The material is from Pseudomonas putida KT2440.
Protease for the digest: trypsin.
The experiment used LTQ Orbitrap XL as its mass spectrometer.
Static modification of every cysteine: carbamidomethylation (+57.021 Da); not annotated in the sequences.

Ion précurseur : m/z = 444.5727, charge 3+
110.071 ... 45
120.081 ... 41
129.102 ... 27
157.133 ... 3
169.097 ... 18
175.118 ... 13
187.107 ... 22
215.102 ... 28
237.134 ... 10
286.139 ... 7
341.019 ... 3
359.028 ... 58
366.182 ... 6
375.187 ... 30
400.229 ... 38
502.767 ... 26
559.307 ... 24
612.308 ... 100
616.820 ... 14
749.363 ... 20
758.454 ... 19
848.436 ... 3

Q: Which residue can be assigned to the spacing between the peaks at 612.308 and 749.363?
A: With a residue mass of 137.059, histidine (H) matches the gap of 137.055.

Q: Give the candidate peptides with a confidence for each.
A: VDLGVVHPDAPGR, 99%

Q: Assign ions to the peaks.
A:
| m/z | ion |
|---|---|
| 110.071 | immonium H |
| 169.097 | int(AP) |
| 175.118 | y1 |
| 187.107 | a2 |
| 215.102 | b2 |
| 237.134 | int(VH) |
| 286.139 | int(DLG) |
| 366.182 | y7-H2O^2 |
| 375.187 | y7^2 |
| 400.229 | y4 |
| 502.767 | y10^2 |
| 559.307 | y11^2 |
| 612.308 | y6 |
| 616.820 | y12^2 |
| 749.363 | y7 |
| 848.436 | y8 |

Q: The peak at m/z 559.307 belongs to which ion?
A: Assignment for m/z 559.307: y11^2, i.e. the last 11 residues (LGVVHPDAPGR), charge 2+.

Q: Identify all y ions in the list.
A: y1, y4, y6, y7, y8, y10, y11 and y12.

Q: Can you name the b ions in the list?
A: b2.

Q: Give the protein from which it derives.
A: DNA helicase-related protein (PP_3691, Q88GN0), residues 1885 to 1897.